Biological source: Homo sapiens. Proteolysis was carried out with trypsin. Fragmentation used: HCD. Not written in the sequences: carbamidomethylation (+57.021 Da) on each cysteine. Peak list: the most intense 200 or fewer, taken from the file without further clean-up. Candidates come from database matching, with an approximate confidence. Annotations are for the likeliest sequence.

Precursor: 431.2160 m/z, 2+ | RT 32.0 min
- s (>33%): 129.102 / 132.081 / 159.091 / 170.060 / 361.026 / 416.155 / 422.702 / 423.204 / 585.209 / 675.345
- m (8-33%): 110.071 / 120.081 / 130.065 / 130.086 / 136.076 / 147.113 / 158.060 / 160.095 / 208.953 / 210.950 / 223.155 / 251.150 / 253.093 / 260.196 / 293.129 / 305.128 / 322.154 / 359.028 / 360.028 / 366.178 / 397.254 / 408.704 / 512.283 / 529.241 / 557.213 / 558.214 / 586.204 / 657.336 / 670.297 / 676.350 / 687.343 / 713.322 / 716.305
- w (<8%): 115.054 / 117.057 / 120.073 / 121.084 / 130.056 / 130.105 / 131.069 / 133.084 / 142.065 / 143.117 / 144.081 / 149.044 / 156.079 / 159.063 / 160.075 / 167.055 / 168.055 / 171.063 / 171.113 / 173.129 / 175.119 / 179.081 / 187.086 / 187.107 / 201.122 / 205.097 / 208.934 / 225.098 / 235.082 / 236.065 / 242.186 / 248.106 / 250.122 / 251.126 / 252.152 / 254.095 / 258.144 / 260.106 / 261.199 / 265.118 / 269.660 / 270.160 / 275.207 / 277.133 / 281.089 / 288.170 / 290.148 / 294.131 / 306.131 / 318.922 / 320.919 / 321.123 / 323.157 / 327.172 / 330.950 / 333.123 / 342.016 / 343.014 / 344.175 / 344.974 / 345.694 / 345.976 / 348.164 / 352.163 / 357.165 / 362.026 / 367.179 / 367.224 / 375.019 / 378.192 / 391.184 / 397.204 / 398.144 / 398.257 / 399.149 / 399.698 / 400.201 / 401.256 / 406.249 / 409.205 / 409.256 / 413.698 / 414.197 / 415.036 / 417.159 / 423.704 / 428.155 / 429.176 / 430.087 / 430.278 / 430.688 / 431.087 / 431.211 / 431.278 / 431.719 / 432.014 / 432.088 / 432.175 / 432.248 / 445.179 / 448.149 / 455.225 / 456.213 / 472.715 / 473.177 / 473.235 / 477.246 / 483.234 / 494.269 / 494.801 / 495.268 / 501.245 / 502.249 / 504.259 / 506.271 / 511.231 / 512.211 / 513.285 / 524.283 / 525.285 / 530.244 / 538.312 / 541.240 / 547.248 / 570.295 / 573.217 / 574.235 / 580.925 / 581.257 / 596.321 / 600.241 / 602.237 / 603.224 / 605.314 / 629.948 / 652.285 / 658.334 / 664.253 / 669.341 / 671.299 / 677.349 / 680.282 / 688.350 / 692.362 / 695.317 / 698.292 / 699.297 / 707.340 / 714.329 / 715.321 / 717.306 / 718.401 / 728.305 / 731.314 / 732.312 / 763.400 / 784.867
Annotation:
147.11: y1
260.20: y2
397.25: y3
512.28: y4
675.35: y5
602.24: b4
715.32: b5
129.10: y1-H2O
130.09: y1-NH3
242.19: y2-H2O
494.27: y4-H2O
448.15: b3-NH3
585.21: b4-NH3
698.29: b5-NH3
322.15: a2
422.70: p-NH3++
366.18: internal N[+0.9840]HI
416.16: internal YN[+0.9840]H
529.24: internal YN[+0.9840]HI
110.07: H immonium
136.08: Y immonium
159.09: W immonium
160.10: W immonium isotope
261.20: y2 isotope
323.16: a2 isotope
367.18: internal N[+0.9840]HI isotope
398.26: y3 isotope
417.16: internal YN[+0.9840]H isotope
423.20: p-NH3++ isotope
423.70: p-NH3++ 2nd isotope
495.27: y4-H2O isotope
513.29: y4 isotope
530.24: internal YN[+0.9840]HI isotope
676.35: y5 isotope
677.35: y5 2nd isotope
699.30: b5-NH3 isotope
Possible peptides:
  WYN[+0.9840]HIK	99%
Molecular formula: C42H56N10O10
Theoretical neutral mass: 860.4181 Da
Backbone bonds with an ion: 5 of 5